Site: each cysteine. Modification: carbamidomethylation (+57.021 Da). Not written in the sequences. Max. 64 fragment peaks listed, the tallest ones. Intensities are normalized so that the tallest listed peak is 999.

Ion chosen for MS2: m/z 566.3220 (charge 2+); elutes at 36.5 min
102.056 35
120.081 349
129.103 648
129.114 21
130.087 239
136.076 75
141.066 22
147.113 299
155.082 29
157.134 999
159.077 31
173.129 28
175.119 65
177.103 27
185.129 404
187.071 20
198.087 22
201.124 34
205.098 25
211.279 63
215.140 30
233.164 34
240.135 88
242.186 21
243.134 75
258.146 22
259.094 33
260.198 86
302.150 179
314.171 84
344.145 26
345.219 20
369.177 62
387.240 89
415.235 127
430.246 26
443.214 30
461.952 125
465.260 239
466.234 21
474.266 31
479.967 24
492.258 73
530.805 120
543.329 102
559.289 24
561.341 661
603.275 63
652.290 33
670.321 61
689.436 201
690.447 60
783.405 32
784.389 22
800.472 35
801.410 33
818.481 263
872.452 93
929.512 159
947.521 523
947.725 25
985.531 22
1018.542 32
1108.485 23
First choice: ALEEKPGFIK
Conf.: confident
Chemical formula: C53H86N12O15; Monoisotopic mass: 1130.6336 Da; Share of listed intensity explained: 82%; Protein: Proline--tRNA ligase 2 (proS2, Q18CD7); Location: 420-429; Taxon: Clostridioides difficile; Neutral mass: 1130.629 Da
Identified fragments: 102.056 Imm-E | 120.081 Imm-F | 129.103 y1-H2O | 130.087 y1-NH3 | 147.113 y1 | 155.082 PG internal | 157.134 a2 | 177.103 GF-CO internal | 185.129 b2 | 205.098 GF internal | 215.140 LE-CO internal | 240.135 EK-H2O internal | 242.186 y2-H2O | 243.134 LE internal | 258.146 EK internal | 259.094 EE internal | 260.198 y2 | 302.150 PGF internal | 314.171 b3 | 345.219 y6(2+) | 415.235 PGFI internal | 430.246 KPGF internal | 443.214 b4 | 465.260 y8-H2O(2+) | 474.266 y8(2+) | 530.805 y9(2+) | 561.341 y5 | 689.436 y6 | 800.472 y7-H2O | 818.481 y7 | 872.452 b8 | 929.512 y8-H2O | 947.521 y8 | 985.531 b9

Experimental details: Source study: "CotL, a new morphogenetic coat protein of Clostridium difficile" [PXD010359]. Sample organism: Clostridioides difficile 630. Sample details: strain: 630; material: spores; extract: total spore proteins, urea 8 M. Enzyme used for proteolysis: trypsin. Spectra were recorded on Q Exactive HF using HCD fragmentation.